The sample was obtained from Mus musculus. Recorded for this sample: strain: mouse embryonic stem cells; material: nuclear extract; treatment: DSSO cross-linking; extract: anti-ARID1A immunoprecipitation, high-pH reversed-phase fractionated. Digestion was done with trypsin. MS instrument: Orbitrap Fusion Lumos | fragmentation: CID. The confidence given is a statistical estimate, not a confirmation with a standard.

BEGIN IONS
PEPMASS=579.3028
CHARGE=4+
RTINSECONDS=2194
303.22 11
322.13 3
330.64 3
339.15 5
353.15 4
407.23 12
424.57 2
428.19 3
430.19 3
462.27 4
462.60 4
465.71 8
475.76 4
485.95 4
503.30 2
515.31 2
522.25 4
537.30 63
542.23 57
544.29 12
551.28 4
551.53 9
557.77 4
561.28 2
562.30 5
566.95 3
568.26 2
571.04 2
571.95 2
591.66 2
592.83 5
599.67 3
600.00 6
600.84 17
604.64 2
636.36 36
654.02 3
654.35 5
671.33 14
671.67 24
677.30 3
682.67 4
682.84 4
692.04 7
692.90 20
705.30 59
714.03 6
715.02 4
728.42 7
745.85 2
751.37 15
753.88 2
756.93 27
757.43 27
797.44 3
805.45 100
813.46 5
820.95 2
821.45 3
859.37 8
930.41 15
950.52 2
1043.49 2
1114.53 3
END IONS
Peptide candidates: {"(fo)-RDQNYPGAIAIHHPNVAEKR": 0.40}
Observed mass: 2313.182 Da
Ions assigned:
303.22  y2
353.15  b5^2
407.23  y7^2
424.57  y11^3
428.19  b3
430.19  b7^2
462.27  y12^3
462.60  y12^3 iso1
465.71  b8^2
475.76  y8^2
485.95  y13^3
503.30  y4
522.25  b9^2
537.30  y15^3
542.23  b4
544.29  y9^2
557.77  b10^2
591.66  y16^3
600.84  y10^2
604.64  b16^3
636.36  y11^2
671.33  b18^3
671.67  b18^3 iso1
677.30  a5
682.84  b12^2
692.90  y12^2
705.30  b5
714.03  b19^3
728.42  y13^2
751.37  b13^2
756.93  y14^2
757.43  y14^2 iso1
805.45  y15^2
813.46  y7
859.37  b7
930.41  b8
950.52  y8
1043.49  b9
1114.53  b10